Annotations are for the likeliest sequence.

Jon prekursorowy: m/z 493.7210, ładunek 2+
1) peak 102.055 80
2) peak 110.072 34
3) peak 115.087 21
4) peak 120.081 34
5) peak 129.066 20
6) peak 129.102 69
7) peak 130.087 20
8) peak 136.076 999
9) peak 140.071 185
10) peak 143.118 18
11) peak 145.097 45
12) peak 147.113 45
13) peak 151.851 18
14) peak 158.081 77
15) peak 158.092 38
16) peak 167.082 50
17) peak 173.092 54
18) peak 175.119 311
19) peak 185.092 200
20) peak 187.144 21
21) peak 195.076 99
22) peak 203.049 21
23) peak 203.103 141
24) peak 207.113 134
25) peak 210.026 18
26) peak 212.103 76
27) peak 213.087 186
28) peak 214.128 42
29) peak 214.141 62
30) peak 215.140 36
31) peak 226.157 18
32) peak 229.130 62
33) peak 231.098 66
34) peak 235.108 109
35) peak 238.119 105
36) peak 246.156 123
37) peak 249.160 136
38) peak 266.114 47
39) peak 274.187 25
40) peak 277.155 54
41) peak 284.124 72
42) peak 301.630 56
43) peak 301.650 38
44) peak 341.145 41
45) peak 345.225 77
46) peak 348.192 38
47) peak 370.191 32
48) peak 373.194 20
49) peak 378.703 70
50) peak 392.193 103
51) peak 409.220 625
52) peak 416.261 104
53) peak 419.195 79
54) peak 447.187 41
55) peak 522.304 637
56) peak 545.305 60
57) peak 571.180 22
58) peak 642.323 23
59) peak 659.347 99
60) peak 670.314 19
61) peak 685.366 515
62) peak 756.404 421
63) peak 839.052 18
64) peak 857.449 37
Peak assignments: nothing assigned
Matches: no reliable match
Neutral mass: 985.427 Da

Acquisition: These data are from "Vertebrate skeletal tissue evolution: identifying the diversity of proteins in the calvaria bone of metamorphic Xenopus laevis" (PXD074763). The sample was taken from Xenopus laevis. Stage NF60 calvaria cleaned with collagenase/trypsin and dried, chondroitinase-treated, then extracted sequentially with 4 M guanidine (E1) and 0.5 M EDTA (E2). SP3 cleanup and trypsin digestion, reversed-phase nanoLC on UltiMate 3000 with Q Exactive HF-X, HCD. The sample: material: calvaria bone (frontoparietal); time: stage NF60 (metamorphic tadpole). The enzyme used for digestion was trypsin. These are HCD spectra acquired on Q Exactive HF-X.